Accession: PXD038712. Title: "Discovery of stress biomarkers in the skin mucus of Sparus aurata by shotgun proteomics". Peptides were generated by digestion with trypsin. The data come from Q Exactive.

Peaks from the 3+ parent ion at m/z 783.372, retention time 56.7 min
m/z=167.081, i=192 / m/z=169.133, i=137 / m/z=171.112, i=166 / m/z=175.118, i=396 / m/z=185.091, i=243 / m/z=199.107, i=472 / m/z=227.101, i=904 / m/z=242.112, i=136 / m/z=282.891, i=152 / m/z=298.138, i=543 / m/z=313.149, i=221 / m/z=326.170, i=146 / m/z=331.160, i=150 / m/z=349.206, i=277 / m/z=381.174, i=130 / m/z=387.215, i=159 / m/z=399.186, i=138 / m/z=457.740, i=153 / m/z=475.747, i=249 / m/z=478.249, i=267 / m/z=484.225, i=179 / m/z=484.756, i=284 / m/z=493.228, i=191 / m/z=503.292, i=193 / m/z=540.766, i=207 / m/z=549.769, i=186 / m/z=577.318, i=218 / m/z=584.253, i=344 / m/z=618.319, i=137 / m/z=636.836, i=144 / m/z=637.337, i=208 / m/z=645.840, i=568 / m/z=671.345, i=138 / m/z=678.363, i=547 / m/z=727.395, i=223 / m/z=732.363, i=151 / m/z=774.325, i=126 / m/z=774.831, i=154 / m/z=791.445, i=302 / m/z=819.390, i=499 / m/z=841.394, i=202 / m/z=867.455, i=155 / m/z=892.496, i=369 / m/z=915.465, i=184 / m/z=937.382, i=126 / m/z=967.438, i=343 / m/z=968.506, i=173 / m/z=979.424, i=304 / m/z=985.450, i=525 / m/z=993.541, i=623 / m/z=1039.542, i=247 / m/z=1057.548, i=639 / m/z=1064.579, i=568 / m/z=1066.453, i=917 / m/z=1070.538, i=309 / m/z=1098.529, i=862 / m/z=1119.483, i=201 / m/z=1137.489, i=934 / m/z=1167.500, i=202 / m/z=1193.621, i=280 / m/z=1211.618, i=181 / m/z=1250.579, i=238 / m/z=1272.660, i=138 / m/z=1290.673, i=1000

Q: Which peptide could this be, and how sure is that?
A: MVRPNQDGSLIASC[Carbamidomethyl]SNDQTVR
Assignment confidence: secure, 99%
Also possible: none found

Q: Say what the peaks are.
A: 175.118 [y1], 387.215 [b3], 484.225 [b9-H2O^2], 493.228 [b9^2], 503.292 [y4], 540.766 [b10-H2O^2], 549.769 [b10^2], 618.319 [y5], 732.363 [y6], 819.390 [y7], 841.394 [b7], 967.438 [b9-H2O], 979.424 [y8], 985.450 [b9], 1066.453 [y9], 1070.538 [a10], 1098.529 [b10], 1119.483 [y10-H2O], 1137.489 [y10], 1211.618 [b11], 1250.579 [y11]

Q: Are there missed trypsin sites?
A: No, none.

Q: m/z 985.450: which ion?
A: At m/z 985.450: b9, corresponding to the first 9 residues (MVRPNQDGS), charge 1+.

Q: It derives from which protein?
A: Lissencephaly-1 homolog (PAFAH1B1, A0A671X8S4), residues 239 to 259.

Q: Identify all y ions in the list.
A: y1, y4, y5, y6, y7, y8, y9, y10 and y11.